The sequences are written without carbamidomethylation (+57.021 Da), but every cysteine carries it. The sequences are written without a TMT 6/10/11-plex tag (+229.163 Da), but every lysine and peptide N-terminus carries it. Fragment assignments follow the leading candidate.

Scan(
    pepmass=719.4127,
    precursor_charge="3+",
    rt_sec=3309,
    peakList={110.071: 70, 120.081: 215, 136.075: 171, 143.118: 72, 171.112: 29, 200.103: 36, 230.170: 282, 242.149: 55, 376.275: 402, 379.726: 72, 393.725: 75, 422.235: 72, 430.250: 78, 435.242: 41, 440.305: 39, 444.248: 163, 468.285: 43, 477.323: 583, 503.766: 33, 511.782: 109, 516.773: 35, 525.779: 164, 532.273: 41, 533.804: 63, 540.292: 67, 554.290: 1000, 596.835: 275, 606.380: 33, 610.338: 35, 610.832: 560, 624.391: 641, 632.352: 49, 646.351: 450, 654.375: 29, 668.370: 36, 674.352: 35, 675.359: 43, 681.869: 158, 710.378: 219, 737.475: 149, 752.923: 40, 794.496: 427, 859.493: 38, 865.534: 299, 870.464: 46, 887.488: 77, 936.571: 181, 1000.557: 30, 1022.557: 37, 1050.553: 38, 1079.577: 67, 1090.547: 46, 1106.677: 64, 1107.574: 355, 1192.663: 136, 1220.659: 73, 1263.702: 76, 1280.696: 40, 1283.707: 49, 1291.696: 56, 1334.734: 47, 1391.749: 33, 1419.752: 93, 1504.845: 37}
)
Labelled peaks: 120.081 imm F | 136.075 imm Y | 143.118 GL-CO internal | 171.112 GL internal | 200.103 AAG internal | 230.170 whole tag | 242.149 GLA internal | 376.275 y1 | 393.725 b5^2+ | 435.242 b6-H2O^2+ | 444.248 b6^2+ | 477.323 y2 | 516.773 b7-H2O^2+ | 525.779 b7^2+ | 554.290 b8^2+ | 606.380 y3-H2O | 610.832 b9^2+ | 624.391 y3 | 646.351 b10^2+ | 668.370 b4-NH3 | 681.869 b11^2+ | 710.378 b12^2+ | 737.475 y4 | 794.496 y5 | 859.493 a6 | 865.534 y6 | 870.464 b6-NH3 | 887.488 b6 | 936.571 y7 | 1022.557 a7 | 1050.553 b7 | 1079.577 a8 | 1090.547 b8-NH3 | 1106.677 y9 | 1107.574 b8 | 1192.663 a9 | 1220.659 b9 | 1263.702 a10 | 1291.696 b10 | 1391.749 a12 | 1419.752 b12
Possible peptides:
  RANNTTYGLAAGLFTK - 0.99
Calculated mass: 2155.2155 Da
Explained intensity: 85%
Bonds covered: 11 of 15
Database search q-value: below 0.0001
Taxon: Mus musculus
Neutral mass: 2155.216 Da
Residues whose order the peaks leave open: R1-T5

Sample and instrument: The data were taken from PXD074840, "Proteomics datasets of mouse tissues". The sample material stems from Mus musculus. Experimental condition: strain: C57BL/6N; sex: male and female mixed in TMT set. The protease used was trypsin. Instrument: Orbitrap Exploris 240 (fragmentation by HCD).